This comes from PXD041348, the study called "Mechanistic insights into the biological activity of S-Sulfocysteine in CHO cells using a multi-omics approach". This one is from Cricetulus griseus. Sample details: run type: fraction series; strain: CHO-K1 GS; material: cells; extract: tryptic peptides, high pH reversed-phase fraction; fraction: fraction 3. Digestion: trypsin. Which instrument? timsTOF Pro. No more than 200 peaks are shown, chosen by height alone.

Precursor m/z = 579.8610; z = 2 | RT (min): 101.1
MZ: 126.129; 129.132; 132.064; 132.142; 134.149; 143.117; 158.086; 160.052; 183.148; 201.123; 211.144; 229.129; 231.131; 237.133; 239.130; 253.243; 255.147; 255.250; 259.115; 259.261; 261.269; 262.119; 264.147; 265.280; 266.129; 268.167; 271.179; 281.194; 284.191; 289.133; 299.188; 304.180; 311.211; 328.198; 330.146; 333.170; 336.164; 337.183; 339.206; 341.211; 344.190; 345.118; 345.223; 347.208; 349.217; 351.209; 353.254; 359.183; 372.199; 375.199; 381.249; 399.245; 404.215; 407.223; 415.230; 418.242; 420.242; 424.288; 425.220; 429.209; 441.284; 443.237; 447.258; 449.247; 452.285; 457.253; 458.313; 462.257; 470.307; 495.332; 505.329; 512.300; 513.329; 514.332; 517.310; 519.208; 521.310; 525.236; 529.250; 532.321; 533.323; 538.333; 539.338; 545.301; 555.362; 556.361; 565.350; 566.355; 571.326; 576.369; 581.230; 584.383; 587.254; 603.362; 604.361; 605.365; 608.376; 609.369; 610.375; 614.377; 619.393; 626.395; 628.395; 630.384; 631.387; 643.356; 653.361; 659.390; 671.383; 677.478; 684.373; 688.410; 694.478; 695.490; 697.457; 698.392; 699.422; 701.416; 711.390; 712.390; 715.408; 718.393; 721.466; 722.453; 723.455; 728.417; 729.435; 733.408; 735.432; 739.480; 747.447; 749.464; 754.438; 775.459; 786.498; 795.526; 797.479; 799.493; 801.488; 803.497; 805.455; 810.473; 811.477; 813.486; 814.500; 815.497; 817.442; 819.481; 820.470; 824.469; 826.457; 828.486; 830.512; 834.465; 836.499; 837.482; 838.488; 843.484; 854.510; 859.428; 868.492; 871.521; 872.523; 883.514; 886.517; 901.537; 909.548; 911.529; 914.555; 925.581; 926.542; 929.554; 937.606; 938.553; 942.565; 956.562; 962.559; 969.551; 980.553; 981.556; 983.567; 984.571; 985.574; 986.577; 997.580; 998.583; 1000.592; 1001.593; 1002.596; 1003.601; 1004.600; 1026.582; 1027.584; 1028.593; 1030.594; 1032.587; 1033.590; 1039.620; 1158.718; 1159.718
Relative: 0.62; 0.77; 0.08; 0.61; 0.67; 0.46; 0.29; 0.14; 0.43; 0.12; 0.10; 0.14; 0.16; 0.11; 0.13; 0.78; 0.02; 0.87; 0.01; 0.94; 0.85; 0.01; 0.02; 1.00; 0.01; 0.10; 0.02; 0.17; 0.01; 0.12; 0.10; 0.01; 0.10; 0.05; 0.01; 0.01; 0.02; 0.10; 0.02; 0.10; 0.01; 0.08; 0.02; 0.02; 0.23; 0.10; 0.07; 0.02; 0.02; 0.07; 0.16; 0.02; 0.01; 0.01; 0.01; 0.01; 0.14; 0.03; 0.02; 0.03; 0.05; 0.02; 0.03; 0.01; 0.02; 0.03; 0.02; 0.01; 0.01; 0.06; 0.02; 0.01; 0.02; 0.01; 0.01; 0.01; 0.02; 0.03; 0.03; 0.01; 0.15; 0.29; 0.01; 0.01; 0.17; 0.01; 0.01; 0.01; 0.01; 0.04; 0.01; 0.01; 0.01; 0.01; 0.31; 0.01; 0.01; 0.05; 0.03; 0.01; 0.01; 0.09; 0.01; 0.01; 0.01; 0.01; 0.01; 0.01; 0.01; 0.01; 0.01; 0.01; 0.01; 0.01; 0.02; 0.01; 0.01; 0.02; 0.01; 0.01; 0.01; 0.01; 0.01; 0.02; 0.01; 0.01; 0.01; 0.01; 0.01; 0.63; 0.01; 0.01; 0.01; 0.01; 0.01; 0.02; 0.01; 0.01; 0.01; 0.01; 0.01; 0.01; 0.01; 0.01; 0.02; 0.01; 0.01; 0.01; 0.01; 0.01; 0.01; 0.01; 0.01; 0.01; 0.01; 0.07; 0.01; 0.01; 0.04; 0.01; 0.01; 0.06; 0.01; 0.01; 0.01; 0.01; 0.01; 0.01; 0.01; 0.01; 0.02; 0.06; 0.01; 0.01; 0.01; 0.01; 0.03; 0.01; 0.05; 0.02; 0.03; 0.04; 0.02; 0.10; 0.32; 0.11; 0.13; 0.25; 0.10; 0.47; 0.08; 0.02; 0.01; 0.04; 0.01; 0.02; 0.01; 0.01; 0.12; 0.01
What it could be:
  (+304.21)-DLAPLGIR - confident
Modifications: a TMTpro tag on the N-terminus | Chemical formula: C46[13C]7H92N12[15N]2O14 | Calculated monoisotopic mass: 1157.7093 Da | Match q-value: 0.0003 | Stretches of unproven order: I7-R8
Interpreted peaks:
mz,ion
126.129,reporter
129.132,reporter
132.142,reporter
134.149,reporter
271.179,y2-NH3
328.198,y3-NH3
345.223,y3
420.242,b1
441.284,y4-NH3
458.313,y4
505.329,a2
533.323,b2
538.333,y5-NH3
539.338,y5-NH3 13C
555.362,y5
556.361,y5 13C
576.369,a3
604.361,b3
605.365,b3 13C
609.369,y6-NH3
610.375,y6-NH3 13C
626.395,y6
701.416,b4
722.453,y7-NH3
723.455,y7-NH3 13C
739.480,y7
814.500,b5
815.497,b5 13C
871.521,b6
872.523,b6 13C
1158.718,prec
1159.718,prec 13C